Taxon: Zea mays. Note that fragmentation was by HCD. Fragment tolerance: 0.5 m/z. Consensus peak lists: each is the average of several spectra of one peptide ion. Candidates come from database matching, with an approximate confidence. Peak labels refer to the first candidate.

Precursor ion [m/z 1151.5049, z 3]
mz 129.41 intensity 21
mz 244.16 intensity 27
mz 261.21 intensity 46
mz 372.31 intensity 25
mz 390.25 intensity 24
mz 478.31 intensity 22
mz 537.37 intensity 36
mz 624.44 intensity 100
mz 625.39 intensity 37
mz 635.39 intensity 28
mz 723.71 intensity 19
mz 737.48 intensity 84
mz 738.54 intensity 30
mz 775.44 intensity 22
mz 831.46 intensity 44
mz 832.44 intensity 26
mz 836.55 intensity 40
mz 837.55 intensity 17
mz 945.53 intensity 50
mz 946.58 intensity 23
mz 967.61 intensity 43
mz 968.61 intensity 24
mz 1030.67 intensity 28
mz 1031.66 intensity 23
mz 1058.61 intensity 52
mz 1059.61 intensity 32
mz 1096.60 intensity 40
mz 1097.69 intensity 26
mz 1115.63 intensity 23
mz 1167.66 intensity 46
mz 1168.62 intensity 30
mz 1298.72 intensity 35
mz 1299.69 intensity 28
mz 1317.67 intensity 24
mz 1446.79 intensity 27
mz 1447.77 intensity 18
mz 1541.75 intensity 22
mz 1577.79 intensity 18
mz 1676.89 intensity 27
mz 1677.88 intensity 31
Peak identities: 261.21 = y2; 390.25 = y3; 537.37 = y4; 624.44 = y5; 737.48 = y6; 836.55 = y7; 967.61 = y8; 1096.60 = y9; 1167.66 = y10; 1298.72 = y11; 635.39 = b5; 831.46 = b7; 945.53 = b8; 1058.61 = b9; 1115.63 = b10; 1317.67 = b12; 1446.79 = b13; 1577.79 = b14; 1676.89 = b15; 244.16 = y2-NH3; 372.31 = y3-H2O; 478.31 = a4; 1030.67 = a9; 625.39 = y5 iso1; 738.54 = y6 iso1; 832.44 = b7 iso1; 837.55 = y7 iso1; 946.58 = b8 iso1; 968.61 = y8 iso1; 1059.61 = b9 iso1; 1097.69 = y9 iso1; 1168.62 = y10 iso1; 1447.77 = b13 iso1; 1677.88 = b15 iso1
Peptide: SDFREPVNIGSDEMVSM[Oxidation]N[Deamidated]EMAEMVLSFENK
Estimated confidence: likely, 75%
Alternative assignments: SDFREPVNIGSDEM[Oxidation]VSMN[Deamidated]EMAEMVLSFENK [unlikely, 15%]; SDFREPVNIGSDEMVSMN[Deamidated]EM[Oxidation]AEMVLSFENK [unlikely, 10%]